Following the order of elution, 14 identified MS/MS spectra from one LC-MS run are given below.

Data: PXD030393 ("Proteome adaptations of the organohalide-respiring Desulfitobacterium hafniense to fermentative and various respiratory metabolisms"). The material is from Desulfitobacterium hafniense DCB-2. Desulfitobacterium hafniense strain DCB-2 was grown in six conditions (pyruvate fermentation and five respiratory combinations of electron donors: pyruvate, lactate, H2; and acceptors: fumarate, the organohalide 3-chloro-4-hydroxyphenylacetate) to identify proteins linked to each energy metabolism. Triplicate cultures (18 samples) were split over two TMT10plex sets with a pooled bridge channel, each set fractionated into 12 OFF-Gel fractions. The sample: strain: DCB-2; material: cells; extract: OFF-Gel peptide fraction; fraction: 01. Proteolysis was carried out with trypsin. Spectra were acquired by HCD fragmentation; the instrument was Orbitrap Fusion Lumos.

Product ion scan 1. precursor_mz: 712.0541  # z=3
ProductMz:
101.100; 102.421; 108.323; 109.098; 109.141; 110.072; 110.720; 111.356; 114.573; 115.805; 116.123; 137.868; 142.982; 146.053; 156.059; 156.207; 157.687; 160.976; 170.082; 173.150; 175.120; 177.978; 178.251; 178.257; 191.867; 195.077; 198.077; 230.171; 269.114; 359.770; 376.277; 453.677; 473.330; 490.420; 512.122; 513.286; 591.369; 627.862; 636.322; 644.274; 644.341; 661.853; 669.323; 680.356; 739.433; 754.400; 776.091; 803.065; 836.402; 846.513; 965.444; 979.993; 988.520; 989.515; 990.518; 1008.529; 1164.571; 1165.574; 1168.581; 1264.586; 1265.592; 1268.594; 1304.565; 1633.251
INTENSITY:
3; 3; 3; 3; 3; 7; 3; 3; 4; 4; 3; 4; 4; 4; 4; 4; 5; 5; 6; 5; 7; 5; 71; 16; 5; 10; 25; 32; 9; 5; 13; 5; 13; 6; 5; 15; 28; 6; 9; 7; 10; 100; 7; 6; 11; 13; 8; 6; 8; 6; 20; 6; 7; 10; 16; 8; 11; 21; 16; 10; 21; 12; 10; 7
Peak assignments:
376.277	y1 +K(tmt)
473.330	y2 +P
636.322	b3 +(tmt)-DYQ
836.402	b5 +AE
965.444	b6 +E
1304.565	b9 +HSD
644.274	b9-NH3²⁺
110.072	imm H
230.171	intact tag
Proposed peptide: (tmt)-DYQAEEHSDK(tmt)PK(tmt) (strong, 90%)

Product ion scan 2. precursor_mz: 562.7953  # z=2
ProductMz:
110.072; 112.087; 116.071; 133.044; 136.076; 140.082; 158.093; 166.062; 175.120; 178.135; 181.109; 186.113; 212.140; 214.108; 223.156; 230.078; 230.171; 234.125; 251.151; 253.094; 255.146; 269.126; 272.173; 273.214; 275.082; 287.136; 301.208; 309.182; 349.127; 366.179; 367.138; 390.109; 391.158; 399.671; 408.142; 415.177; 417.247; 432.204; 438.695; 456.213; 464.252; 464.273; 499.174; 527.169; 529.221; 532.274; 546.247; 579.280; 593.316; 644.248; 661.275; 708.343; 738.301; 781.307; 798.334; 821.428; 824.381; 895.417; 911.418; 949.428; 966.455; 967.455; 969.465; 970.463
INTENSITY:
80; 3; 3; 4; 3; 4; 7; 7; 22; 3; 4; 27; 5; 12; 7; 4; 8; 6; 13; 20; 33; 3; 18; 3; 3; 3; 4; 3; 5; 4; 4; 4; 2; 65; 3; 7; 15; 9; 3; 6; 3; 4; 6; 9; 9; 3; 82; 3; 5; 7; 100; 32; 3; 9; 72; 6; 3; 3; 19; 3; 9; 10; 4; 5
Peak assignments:
175.120	y1 +R
417.247	y3 +LE
532.274	y4 +D
824.381	y6 +YE
301.208	b1 +(tmt)-A
464.273	b2 +Y
593.316	b3 +E
708.343	b4 +D
821.428	b5 +L
158.093	y1-NH3
287.136	y2-NH3
273.214	a1
112.087	imm R-NH3
136.076	imm Y
230.171	intact tag
Proposed peptide: (tmt)-AYEDLER (strong, 90%)

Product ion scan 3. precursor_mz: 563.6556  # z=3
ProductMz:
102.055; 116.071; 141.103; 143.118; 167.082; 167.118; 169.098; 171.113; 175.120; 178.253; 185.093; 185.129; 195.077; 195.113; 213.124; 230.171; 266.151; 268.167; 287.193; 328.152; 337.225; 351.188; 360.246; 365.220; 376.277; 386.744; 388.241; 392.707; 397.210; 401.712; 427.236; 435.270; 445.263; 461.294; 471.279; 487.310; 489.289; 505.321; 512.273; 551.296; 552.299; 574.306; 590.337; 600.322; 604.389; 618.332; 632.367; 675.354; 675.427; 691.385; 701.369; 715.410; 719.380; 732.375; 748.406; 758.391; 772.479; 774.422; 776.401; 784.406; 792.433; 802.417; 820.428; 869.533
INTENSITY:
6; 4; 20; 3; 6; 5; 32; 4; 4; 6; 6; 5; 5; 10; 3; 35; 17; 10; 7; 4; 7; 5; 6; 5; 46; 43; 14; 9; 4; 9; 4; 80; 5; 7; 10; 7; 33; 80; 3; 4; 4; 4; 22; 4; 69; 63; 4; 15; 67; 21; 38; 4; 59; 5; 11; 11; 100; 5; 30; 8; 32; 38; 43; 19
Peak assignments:
376.277	y1 +K(tmt)
505.321	y2 +E
604.389	y3 +V
675.427	y4 +A
772.479	y5 +P
386.744	y5²⁺
869.533	y6 +P
435.270	y6²⁺
287.193	b1 +(tmt)-G
388.241	b2 +T
489.289	b3 +T
618.332	b4 +E
719.380	b5 +T
820.428	b6 +T
487.310	y2-H2O
471.279	b3-H2O
600.322	b4-H2O
701.369	b5-H2O
802.417	b6-H2O
360.246	a2
461.294	a3
590.337	a4
691.385	a5
792.433	a6
141.103	int(PA-CO)
143.118	int(AV-CO)
167.118	int(PP-CO)
169.098	int(PA)
171.113	int(AV)
195.113	int(PP)
266.151	int(PPA)
268.167	int(PAV)
365.220	int(PPAV)
397.210	int(TTPP)
102.055	imm E
230.171	intact tag
Proposed peptide: (tmt)-GTTETTPPAVEK(tmt) (very strong, 99%)

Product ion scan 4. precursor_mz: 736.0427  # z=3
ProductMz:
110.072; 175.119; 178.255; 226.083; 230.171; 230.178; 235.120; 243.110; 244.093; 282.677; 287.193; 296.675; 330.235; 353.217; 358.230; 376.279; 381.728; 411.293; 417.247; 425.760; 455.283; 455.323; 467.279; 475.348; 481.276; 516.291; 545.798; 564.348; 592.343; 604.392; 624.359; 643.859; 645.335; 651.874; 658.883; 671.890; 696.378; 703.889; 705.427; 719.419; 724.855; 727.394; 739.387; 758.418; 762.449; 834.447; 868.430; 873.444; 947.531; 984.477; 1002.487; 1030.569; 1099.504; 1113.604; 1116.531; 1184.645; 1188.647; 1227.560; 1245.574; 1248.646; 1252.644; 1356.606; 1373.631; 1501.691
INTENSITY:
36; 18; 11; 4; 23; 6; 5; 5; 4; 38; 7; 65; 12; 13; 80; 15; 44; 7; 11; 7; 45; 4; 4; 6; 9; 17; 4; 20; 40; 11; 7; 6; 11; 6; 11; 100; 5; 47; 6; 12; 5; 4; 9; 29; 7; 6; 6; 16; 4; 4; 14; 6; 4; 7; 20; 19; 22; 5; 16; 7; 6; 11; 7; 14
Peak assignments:
175.119	y1 +R
516.291	y4 +NQV
645.335	y5 +E
758.418	y6 +L
873.444	y7 +D
1002.487	y8 +E
1116.531	y9 +N
1245.574	y10 +E
1373.631	y11 +Q
1501.691	y13 +GA
287.193	b1 +(tmt)-G
358.230	b2 +A
455.283	b3 +P
592.343	b4 +H
296.675	b4²⁺
705.427	b5 +L
353.217	b5²⁺
762.449	b6 +G
381.728	b6²⁺
417.247	b7²⁺ +A
481.276	b8²⁺ +Q
545.798	b9²⁺ +E
724.855	b12²⁺ +NED
984.477	y8-H2O
1099.504	y9-NH3
1227.560	y10-H2O
1356.606	y11-NH3
330.235	a2
564.348	a4
226.083	int(EN-H2O)
235.120	int(PH)
243.110	int(NQ)
244.093	int(EN)
110.072	imm H
230.171	intact tag
Proposed peptide: (tmt)-GAPHLGAQENEDLENQVR (very strong, 99%)

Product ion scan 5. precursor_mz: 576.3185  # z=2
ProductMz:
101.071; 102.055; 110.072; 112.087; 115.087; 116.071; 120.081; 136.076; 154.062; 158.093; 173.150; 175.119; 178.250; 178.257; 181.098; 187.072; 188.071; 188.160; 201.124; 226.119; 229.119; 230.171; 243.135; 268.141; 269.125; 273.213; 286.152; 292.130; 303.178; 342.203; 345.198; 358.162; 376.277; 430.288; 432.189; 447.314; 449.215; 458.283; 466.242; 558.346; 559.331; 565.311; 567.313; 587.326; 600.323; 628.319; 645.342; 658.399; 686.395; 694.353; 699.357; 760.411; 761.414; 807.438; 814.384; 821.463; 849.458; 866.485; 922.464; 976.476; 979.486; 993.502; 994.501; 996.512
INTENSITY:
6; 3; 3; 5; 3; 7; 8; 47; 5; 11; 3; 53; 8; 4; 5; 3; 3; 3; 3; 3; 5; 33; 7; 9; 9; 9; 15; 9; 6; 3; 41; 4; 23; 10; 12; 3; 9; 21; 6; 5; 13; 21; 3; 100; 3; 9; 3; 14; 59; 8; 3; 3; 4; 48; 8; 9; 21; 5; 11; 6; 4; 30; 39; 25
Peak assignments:
175.119	y1 +R
303.178	y2 +Q
466.242	y3 +Y
565.311	y4 +V
694.353	y5 +E
807.438	y6 +I
345.198	b1 +(tmt)-D
458.283	b2 +I
587.326	b3 +E
686.395	b4 +V
849.458	b5 +Y
158.093	y1-NH3
286.152	y2-NH3
449.215	y3-NH3
430.288	a2
559.331	a3
658.399	a4
821.463	a5
567.313	p-H2O²⁺
201.124	int(EV-CO)
229.119	int(EV)
243.135	int(IE)
292.130	int(YQ)
342.203	int(IEV)
101.071	imm Q
102.055	imm E
112.087	imm R-NH3
136.076	imm Y
230.171	intact tag
Proposed peptide: (tmt)-DIEVYQR (very strong, 99%)

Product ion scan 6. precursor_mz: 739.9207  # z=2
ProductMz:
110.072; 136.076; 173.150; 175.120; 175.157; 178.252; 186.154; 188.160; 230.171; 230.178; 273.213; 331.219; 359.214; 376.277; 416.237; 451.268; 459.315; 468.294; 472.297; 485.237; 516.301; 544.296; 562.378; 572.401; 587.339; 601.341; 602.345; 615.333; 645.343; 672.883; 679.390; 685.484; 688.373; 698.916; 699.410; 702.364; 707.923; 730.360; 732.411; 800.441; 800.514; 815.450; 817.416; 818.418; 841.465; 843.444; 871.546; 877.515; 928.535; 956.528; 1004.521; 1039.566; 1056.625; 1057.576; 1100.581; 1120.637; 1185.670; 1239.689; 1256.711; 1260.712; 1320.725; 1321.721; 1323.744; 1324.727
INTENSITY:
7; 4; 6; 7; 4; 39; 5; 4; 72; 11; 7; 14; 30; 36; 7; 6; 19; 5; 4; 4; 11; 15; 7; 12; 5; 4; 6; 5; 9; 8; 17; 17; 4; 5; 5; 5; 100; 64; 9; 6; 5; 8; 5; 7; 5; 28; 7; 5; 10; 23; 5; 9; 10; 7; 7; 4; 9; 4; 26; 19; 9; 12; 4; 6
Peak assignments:
376.277	y1 +K(tmt)
1120.637	y8
359.214	b1 +(tmt)-E
416.237	b2 +G
544.296	b3 +Q
615.333	b4 +A
730.360	b5 +D
843.444	b6 +L
956.528	b7 +L
459.315	y2-CH4SO
572.401	y3-CH4SO
685.484	y4-CH4SO
800.514	y5-CH4SO
871.546	y6-CH4SO
1056.625	y8-CH4SO
1039.566	b8-CH4SO
331.219	a1
516.301	a3
587.339	a4
702.364	a5
815.450	a6
928.535	a7
707.923	p-CH4SO²⁺
230.171	intact tag
Proposed peptide: (tmt)-EGQADLLM(ox)K(tmt) (very strong, 99%)

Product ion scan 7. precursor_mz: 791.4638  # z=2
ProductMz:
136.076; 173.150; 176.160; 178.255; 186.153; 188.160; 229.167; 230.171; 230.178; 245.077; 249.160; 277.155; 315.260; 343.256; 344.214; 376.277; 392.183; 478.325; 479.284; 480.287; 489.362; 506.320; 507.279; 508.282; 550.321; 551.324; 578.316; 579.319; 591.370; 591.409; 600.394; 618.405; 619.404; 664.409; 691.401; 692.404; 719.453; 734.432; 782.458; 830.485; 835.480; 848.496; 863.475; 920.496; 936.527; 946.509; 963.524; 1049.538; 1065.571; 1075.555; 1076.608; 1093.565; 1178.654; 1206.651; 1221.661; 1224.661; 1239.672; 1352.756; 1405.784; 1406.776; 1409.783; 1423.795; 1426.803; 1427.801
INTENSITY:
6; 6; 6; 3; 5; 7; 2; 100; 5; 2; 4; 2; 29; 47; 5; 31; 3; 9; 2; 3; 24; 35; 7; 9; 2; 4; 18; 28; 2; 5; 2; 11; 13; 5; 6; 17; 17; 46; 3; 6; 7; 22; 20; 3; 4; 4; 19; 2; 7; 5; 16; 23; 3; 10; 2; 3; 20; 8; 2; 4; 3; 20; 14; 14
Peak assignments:
376.277	y1 +K(tmt)
489.362	y2 +L
618.405	y3 +E
719.453	y4 +T
848.496	y5 +E
963.524	y6 +D
1076.608	y7 +L
1239.672	y8 +Y
343.256	b1 +(tmt)-L
506.320	b2 +Y
619.404	b3 +L
734.432	b4 +D
863.475	b5 +E
1093.565	b7 +TE
1206.651	b8 +L
600.394	y3-H2O
830.485	y5-H2O
1221.661	y8-H2O
946.509	b6-H2O
1075.555	b7-H2O
315.260	a1
478.325	a2
591.409	a3
835.480	a5
1065.571	a7
1178.654	a8
782.458	p-H2O²⁺
245.077	int(DE)
249.160	int(YL-CO)
277.155	int(YL)
392.183	int(YLD)
136.076	imm Y
230.171	intact tag
Proposed peptide: (tmt)-LYLDETELK(tmt) (very strong, 99%)

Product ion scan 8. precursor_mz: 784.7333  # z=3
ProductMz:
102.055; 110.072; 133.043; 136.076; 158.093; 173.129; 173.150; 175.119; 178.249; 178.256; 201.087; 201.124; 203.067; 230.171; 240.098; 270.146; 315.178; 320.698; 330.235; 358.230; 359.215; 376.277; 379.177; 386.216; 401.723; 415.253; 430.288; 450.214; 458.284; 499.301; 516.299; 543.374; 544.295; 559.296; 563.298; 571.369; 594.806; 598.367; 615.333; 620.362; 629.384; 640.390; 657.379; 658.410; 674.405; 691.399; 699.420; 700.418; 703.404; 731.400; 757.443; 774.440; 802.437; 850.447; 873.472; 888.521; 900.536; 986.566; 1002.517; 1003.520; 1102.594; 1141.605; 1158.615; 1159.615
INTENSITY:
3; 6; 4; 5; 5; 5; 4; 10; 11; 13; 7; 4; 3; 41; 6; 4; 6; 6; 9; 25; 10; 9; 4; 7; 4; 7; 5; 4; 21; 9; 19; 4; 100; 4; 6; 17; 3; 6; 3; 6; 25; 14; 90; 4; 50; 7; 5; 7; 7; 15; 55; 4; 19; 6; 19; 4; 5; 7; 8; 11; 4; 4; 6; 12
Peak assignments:
175.119	y1 +R
379.177	y3 +GM(ox)
450.214	y4 +A
563.298	y5 +L
850.447	y8 +STV
359.215	b1 +(tmt)-E
458.284	b2 +V
571.369	b3 +I
731.400	b4 +C(cam)
802.437	b5 +A
873.472	b6 +A
1002.517	b7 +E
158.093	y1-NH3
315.178	y3-CH4SO
386.216	y4-CH4SO
499.301	y5-CH4SO
598.367	y6-CH4SO
699.420	y7-CH4SO
986.566	y10-CH4SO
1158.615	y12-CH4SO
430.288	a2
543.374	a3
703.404	a4
774.440	a5
102.055	imm E
133.043	imm C(cam)
230.171	intact tag
Proposed peptide: (tmt)-EVIC(cam)AAEQGDSLSTVLAGM(ox)R (very strong, 99%)

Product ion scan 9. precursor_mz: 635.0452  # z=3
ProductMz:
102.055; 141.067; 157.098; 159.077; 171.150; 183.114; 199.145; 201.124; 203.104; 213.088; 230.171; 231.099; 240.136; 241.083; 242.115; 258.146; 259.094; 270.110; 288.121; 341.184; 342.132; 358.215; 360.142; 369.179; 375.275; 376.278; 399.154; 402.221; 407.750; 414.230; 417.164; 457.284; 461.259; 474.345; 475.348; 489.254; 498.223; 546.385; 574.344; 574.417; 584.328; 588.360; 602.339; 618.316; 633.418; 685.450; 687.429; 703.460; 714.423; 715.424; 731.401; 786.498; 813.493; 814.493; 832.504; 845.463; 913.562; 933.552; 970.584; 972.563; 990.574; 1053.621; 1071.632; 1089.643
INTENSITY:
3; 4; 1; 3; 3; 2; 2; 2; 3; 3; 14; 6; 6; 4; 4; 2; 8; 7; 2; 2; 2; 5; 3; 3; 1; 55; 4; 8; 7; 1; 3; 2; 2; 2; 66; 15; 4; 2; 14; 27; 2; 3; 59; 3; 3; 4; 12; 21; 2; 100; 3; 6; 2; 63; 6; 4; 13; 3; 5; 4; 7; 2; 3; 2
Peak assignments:
376.278	y1 +K(tmt)
475.348	y2 +V
574.417	y3 +V
703.460	y4 +E
832.504	y5 +E
933.552	y6 +T
990.574	y7 +G
1089.643	y8 +V
402.221	b2 +(tmt)-GD
489.254	b3 +S
602.339	b4 +L
715.424	b5 +L
814.493	b6 +V
913.562	b7 +V
970.584	b8 +G
1071.632	b9 +T
685.450	y4-H2O
407.750	y5-H2O²⁺
972.563	y7-H2O
584.328	b4-H2O
1053.621	b9-H2O
461.259	a3
574.344	a4
687.429	a5
786.498	a6
141.067	int(GT-H2O)
157.098	int(VG)
159.077	int(GT)
171.150	int(VV-CO)
183.114	int(SL-H2O)
199.145	int(VV)
201.124	int(SL)
203.104	int(TE-CO)
213.088	int(TE-H2O)
231.099	int(TE)
240.136	int(VGT-H2O)
241.083	int(EE-H2O)
258.146	int(VGT)
259.094	int(EE)
270.110	int(GTE-H2O)
288.121	int(GTE)
342.132	int(TEE-H2O)
360.142	int(TEE)
417.164	int(GTEE)
102.055	imm E
230.171	intact tag
Proposed peptide: (tmt)-GDSLLVVGTEEVVK(tmt) (very strong, 99%)

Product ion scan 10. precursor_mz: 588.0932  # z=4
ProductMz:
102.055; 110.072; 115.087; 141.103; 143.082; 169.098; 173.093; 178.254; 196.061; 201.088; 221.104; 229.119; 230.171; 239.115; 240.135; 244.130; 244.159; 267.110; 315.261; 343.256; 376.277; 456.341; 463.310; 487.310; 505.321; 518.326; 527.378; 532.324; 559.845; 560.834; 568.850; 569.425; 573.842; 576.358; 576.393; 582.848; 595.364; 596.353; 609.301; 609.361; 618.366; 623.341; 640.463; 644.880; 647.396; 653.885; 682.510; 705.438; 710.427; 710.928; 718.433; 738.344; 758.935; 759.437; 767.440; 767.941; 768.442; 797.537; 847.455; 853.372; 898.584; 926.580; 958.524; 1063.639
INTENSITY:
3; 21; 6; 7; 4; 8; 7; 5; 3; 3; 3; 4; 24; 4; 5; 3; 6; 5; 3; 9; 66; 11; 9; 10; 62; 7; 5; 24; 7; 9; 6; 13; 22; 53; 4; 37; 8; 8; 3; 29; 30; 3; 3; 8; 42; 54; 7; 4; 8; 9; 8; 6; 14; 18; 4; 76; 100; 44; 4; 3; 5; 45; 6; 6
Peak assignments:
376.277	y1 +K(tmt)
505.321	y2 +E
576.358	y3 +A
647.396	y4 +A
718.433	y5 +A
343.256	b1 +(tmt)-L
456.341	b2 +L
569.425	b3 +L
682.510	b4 +L
797.537	b5 +D
926.580	b6 +E
1063.639	b7 +H
532.324	b7²⁺
582.848	b8²⁺ +T
618.366	b9²⁺ +A
653.885	b10²⁺ +A
710.427	b11²⁺ +L
767.941	b12²⁺ +D
487.310	y2-H2O
244.159	y2-H2O²⁺
573.842	b8-H2O²⁺
609.361	b9-H2O²⁺
644.880	b10-H2O²⁺
758.935	b12-H2O²⁺
315.261	a1
898.584	a6
115.087	int(AA-CO)
141.103	int(PA-CO)
143.082	int(AA)
169.098	int(PA)
173.093	int(TA)
201.088	int(AE)
221.104	int(HT-H2O)
229.119	int(LD)
239.115	int(HT)
240.135	int(PAA)
244.130	int(TAA)
267.110	int(EH)
102.055	imm E
110.072	imm H
230.171	intact tag
710.928	b11²⁺ M+1
759.437	b12-H2O²⁺ M+1
768.442	b12²⁺ M+1
Proposed peptide: (tmt)-LLLLDEHTAALDPAAAEK(tmt) (very strong, 99%)

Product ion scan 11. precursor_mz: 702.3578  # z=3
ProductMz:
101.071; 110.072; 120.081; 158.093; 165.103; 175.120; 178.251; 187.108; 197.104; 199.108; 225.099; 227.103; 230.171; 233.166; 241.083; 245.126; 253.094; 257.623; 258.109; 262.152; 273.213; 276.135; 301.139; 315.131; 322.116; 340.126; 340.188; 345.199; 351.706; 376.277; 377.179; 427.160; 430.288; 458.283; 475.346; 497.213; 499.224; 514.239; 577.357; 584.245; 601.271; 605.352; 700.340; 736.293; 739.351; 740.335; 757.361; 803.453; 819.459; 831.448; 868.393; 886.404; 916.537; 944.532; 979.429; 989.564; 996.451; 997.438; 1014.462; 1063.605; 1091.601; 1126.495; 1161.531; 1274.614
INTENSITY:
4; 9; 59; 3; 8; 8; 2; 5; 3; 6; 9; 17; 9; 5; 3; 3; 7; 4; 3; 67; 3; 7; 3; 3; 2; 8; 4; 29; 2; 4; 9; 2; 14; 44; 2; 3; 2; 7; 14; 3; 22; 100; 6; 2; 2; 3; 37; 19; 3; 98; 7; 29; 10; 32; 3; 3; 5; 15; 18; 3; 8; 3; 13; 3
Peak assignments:
175.120	y1 +R
262.152	y2 +S
377.179	y3 +D
514.239	y4 +H
257.623	y4²⁺
601.271	y5 +S
301.139	y5²⁺
700.340	y6 +V
757.361	y7 +G
886.404	y8 +E
1014.462	y9 +Q
1161.531	y10 +F
1274.614	y11 +L
345.199	b1 +(tmt)-D
458.283	b2 +I
605.352	b3 +F
831.448	b5 +PE
944.532	b6 +L
1091.601	b7 +F
158.093	y1-NH3
245.126	y2-NH3
497.213	y4-NH3
584.245	y5-NH3
739.351	y7-H2O
740.335	y7-NH3
868.393	y8-H2O
996.451	y9-H2O
997.438	y9-NH3
499.224	y9-NH3²⁺
430.288	a2
577.357	a3
803.453	a5
916.537	a6
1063.605	a7
187.108	int(VS)
197.104	int(SH-CO)
199.108	int(PE-CO)
225.099	int(SH)
227.103	int(PE)
253.094	int(HD)
258.109	int(QE)
276.135	int(FQ)
315.131	int(QEG)
322.116	int(SHD-H2O)
340.126	int(SHD)
340.188	int(PEL)
427.160	int(SHDS)
101.071	imm Q
110.072	imm H
120.081	imm F
230.171	intact tag
Proposed peptide: (tmt)-DIFPELFQEGVSHDSR (very strong, 99%)

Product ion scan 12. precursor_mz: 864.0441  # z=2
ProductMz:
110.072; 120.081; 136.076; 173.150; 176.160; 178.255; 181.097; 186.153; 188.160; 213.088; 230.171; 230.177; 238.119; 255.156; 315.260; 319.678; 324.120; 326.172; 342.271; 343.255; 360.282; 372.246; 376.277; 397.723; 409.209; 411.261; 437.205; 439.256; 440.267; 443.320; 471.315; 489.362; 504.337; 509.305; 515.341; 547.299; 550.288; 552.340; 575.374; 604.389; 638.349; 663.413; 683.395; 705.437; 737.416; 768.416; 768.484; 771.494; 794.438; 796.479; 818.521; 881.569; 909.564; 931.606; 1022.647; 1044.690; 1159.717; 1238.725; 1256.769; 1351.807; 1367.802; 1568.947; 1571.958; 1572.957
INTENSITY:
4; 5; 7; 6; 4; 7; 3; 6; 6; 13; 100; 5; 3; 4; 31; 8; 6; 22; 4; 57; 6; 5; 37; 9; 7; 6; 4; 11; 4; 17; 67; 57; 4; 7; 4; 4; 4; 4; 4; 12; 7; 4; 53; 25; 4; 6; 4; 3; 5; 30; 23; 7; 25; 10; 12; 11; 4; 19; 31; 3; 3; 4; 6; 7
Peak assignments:
376.277	y1 +K(tmt)
489.362	y2 +I
604.389	y3 +D
705.437	y4 +T
818.521	y5 +I
931.606	y6 +I
1044.690	y7 +L
1159.717	y8 +D
1256.769	y9 +P
343.255	b1 +(tmt)-L
471.315	b2 +Q
683.395	b4 +PD
796.479	b5 +L
909.564	b6 +I
1022.647	b7 +I
1238.725	b9 +TD
1351.807	b10 +I
1367.802	y10-NH3
315.260	a1
443.320	a2
768.484	a5
881.569	a6
213.088	int(PD)
326.172	int(PDL)
439.256	int(PDLI)
552.340	int(PDLII)
230.171	intact tag
Proposed peptide: (tmt)-LQPDLIITDIK(tmt) (very strong, 99%)

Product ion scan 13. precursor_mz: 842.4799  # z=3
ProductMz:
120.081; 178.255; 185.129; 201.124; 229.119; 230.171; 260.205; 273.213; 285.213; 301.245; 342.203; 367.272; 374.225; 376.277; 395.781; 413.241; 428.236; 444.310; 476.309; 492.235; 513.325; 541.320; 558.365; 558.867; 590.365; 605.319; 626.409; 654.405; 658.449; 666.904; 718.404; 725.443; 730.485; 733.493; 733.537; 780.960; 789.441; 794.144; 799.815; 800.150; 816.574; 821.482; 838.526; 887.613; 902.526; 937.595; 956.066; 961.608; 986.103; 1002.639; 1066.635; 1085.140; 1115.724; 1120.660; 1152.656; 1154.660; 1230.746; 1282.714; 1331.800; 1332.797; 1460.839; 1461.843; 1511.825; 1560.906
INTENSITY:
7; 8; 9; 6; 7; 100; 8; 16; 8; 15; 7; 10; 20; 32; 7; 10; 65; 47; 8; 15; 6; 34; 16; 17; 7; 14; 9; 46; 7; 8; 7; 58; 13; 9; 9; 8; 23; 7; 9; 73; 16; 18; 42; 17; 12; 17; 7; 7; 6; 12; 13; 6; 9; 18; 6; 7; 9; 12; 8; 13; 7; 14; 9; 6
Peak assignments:
376.277	y1 +K(tmt)
733.537	y2 +K(tmt)
367.272	y2²⁺
476.309	y4²⁺ +AM(ox)
1066.635	y5 +D
590.365	y6²⁺ +L
492.235	b2 +(tmt)-M(ox)D
605.319	b3 +L
718.404	b4 +L
789.441	b5 +A
902.526	b6 +L
816.574	y3-CH4SO
887.613	y4-CH4SO
444.310	y4-CH4SO²⁺
1002.639	y5-CH4SO
1115.724	y6-CH4SO
558.365	y6-CH4SO²⁺
1230.746	y7-CH4SO
1331.800	y8-CH4SO
1460.839	y9-CH4SO
428.236	b2-CH4SO
541.320	b3-CH4SO
654.405	b4-CH4SO
725.443	b5-CH4SO
838.526	b6-CH4SO
937.595	b7-CH4SO
1282.714	b10-CH4SO
230.171	intact tag
558.867	y6-CH4SO²⁺ M+1
Proposed peptide: (tmt)-M(ox)DLLALVETDLDAM(ox)K(tmt)K(tmt) (strong, 90%)

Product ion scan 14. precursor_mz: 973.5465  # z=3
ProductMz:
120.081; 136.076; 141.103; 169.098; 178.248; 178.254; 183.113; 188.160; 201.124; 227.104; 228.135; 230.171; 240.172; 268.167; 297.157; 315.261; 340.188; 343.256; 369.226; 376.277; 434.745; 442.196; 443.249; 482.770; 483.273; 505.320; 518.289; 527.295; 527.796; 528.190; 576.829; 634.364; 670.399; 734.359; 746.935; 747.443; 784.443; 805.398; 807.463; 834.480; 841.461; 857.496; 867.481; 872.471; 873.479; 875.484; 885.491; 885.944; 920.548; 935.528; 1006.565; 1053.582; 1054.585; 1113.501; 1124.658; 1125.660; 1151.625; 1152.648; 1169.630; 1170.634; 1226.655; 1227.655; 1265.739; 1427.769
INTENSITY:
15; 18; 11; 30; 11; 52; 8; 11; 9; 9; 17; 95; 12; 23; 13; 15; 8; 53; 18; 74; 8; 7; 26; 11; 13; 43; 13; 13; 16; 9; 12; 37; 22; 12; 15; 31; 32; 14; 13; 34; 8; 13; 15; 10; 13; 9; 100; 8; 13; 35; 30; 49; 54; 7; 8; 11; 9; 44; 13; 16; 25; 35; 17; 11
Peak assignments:
376.277	y1 +K(tmt)
505.320	y2 +E
634.364	y3 +E
747.443	y4 +L
834.480	y5 +S
935.528	y6 +T
1006.565	y7 +A
1169.630	y8 +Y
1226.655	y9 +G
343.256	b1 +(tmt)-I
670.399	b4 +PTE
784.443	b5 +N
885.491	b6 +T
1053.582	b8 +PA
1152.648	b9 +V
1265.739	b10 +L
1151.625	y8-H2O
875.484	y14-NH3²⁺
867.481	b6-H2O
315.261	a1
857.496	a6
1124.658	a9
141.103	int(PA-CO)
169.098	int(PA)
183.113	int(LS-H2O)
201.124	int(LS)
228.135	int(LN)
268.167	int(PAV)
442.196	int(PTEN)
136.076	imm Y
230.171	intact tag
1054.585	b8 M+1
1170.634	y8 M+1
1227.655	y9 M+1
Proposed peptide: (tmt)-IPTENTPAVLNLSLGYATSLEEK(tmt) (very strong, 99%)